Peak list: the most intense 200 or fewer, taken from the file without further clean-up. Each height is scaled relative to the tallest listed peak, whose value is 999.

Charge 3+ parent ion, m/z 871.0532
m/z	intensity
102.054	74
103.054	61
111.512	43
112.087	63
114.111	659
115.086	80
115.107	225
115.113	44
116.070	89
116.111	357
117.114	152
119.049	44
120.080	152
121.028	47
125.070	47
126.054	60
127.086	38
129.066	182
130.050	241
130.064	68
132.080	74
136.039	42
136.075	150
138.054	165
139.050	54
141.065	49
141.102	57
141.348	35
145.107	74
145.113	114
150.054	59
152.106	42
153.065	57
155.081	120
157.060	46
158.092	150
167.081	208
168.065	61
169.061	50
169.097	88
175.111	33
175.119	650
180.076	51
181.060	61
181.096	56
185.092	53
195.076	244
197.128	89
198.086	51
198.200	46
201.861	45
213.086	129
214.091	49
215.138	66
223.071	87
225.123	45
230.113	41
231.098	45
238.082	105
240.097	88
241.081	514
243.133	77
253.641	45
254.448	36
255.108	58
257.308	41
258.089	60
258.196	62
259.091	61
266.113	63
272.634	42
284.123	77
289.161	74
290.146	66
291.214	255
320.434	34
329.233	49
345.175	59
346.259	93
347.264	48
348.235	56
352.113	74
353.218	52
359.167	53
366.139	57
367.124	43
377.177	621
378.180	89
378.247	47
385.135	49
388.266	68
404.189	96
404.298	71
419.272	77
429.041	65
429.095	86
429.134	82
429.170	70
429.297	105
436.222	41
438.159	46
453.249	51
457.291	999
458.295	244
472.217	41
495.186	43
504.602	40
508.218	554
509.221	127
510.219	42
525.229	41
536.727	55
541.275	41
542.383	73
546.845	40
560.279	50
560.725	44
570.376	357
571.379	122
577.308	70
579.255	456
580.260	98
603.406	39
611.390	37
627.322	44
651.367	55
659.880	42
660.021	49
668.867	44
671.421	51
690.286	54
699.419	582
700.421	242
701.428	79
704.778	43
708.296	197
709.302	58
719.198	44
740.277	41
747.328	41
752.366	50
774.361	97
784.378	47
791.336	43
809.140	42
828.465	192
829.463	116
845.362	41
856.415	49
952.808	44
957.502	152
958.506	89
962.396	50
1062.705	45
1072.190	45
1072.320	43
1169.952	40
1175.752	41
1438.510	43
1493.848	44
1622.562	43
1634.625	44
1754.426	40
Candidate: [iTRAQ4plex]-IAQLEEELEEEQGNM[Oxidation]EAMSDR, confident, 99%
PTMs: an iTRAQ 4-plex tag on the N-terminus and oxidation on M15 | Formula: C102[13C]3H171N28[15N]O44S2 | Calculated monoisotopic mass: 2610.1547 Da | Cleavages seen: 13 of 20 | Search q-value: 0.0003
Peak labels: immonium E = 102.054, immonium R-NH3 = 112.087, reporter ion = 114.111, reporter ion = 115.107, reporter ion = 115.113, reporter ion = 116.111, reporter ion = 117.114, y1-NH3 = 158.092, y1 = 175.119, internal LE-CO = 215.138, internal LE-H2O = 225.123, internal EE-CO = 231.098, internal EE-H2O = 241.081, internal LE = 243.133, b1 = 258.196, internal EE = 259.091, y2 = 290.146, b2 = 329.233, y3-H2O = 359.167, y3 = 377.177, y3 isotope = 378.180, internal EQGN = 429.170, a3 = 429.297, b3 = 457.291, b3 isotope = 458.295, y4 = 508.218, y4 isotope = 509.221, b4 = 570.376, b4 isotope = 571.379, y5 = 579.255, y5 isotope = 580.260, a5 = 671.421, y6-H2O = 690.286, b5 = 699.419, b5 isotope = 700.421, b5 2nd isotope = 701.428, y6 = 708.296, y6 isotope = 709.302, y7-CH4SO = 791.336, b6 = 828.465, b6 isotope = 829.463, b7 = 957.502, b7 isotope = 958.506, y9-CH4SO = 962.396

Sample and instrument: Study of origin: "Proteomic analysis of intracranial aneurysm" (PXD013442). Species sampled: Homo sapiens. Experimental condition: material: brain vessel tissue; groups in itraq mix: control and three intracranial aneurysm subgroups (pooled). enzyme=trypsin. Acquisition details: instrument LTQ Orbitrap, fragmentation HCD.